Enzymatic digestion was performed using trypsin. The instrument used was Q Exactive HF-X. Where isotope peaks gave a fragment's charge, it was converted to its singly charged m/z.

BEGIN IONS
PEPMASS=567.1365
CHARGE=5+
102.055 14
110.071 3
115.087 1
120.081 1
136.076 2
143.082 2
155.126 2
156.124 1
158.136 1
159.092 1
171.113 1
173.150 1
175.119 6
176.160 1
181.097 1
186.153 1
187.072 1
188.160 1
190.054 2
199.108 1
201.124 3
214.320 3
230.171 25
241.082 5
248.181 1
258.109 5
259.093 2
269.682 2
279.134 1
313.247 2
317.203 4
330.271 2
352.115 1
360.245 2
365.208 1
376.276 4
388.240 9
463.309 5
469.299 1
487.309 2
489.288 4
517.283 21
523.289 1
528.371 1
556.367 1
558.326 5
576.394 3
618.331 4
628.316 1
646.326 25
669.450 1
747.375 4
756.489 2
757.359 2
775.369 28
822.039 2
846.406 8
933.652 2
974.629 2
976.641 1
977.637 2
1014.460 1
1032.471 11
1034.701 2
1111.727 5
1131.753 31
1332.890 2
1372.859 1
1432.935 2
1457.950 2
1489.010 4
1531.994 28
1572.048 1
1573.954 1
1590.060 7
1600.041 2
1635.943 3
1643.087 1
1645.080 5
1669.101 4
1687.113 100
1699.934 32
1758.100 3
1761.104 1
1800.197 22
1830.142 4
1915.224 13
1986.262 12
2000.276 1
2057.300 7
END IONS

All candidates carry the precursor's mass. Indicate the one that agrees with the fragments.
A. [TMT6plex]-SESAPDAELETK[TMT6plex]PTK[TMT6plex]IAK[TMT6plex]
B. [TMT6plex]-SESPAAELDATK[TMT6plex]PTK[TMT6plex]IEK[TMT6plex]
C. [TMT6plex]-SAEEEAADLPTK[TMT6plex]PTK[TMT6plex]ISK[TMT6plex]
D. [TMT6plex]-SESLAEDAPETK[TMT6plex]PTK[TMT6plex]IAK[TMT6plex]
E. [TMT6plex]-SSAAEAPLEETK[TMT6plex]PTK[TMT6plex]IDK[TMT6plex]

C.

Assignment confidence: 99%
Fragment annotation:
| m/z | ion |
|---|---|
| 376.28 | y(1) +K[TMT6plex] |
| 463.31 | y(2) +S |
| 576.39 | y(3) +I |
| 933.65 | y(4) +K[TMT6plex] |
| 1034.70 | y(5) +T |
| 1131.75 | y(6) +P |
| 1489.01 | y(7) +K[TMT6plex] |
| 1590.06 | y(8) +T |
| 1687.11 | y(9) +P |
| 1800.20 | y(10) +L |
| 1915.22 | y(11) +D |
| 1986.26 | y(12) +A |
| 2057.30 | y(13) +A |
| 317.20 | b(1) +[TMT6plex]-S |
| 388.24 | b(2) +A |
| 517.28 | b(3) +E |
| 646.33 | b(4) +E |
| 775.37 | b(5) +E |
| 846.41 | b(6) +A |
| 1032.47 | b(8) +AD |
| 1572.05 | y(8)-H2O |
| 1669.10 | y(9)-H2O |
| 628.32 | b(4)-H2O |
| 757.36 | b(5)-H2O |
| 1014.46 | b(8)-H2O |
| 360.25 | a(2) |
| 489.29 | a(3) |
| 618.33 | a(4) |
| 747.38 | a(5) |
| 115.09 | int(AA-CO) |
| 143.08 | int(AA) |
| 171.11 | int(PT-CO) |
| 181.10 | int(PT-H2O) |
| 187.07 | int(AD) |
| 199.11 | int(PT) |
| 201.12 | int(IS) |
| 241.08 | int(EE-H2O) |
| 258.11 | int(AAD) |
| 259.09 | int(EE) |
| 556.37 | int(PTK[TMT6plex]) |
| 669.45 | int(LPTK[TMT6plex]) |
| 756.49 | int(PTK[TMT6plex]IS) |
| 1111.73 | int(PTK[TMT6plex]PTK[TMT6plex]) |
| 102.06 | E immonium |
| 230.17 | whole tag |